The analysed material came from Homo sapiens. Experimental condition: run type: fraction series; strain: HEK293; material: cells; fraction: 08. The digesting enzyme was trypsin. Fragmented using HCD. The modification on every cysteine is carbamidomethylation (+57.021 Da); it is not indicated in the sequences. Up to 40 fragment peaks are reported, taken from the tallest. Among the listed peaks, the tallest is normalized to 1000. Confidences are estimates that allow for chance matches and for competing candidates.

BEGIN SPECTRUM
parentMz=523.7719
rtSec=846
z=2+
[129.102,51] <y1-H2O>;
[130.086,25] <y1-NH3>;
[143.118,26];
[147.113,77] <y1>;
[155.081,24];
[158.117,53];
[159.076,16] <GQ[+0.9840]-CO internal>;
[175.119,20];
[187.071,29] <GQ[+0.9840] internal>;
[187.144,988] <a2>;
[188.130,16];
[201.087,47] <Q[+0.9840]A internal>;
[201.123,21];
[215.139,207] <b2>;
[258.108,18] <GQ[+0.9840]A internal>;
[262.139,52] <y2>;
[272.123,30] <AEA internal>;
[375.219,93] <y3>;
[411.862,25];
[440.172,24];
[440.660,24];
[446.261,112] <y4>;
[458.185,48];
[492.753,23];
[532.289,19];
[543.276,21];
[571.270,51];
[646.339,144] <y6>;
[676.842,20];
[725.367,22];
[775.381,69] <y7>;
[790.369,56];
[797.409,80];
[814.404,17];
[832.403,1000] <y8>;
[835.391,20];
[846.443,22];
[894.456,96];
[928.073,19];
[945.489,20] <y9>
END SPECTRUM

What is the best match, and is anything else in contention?
TLGQ[+0.9840]AEALDK (0.99)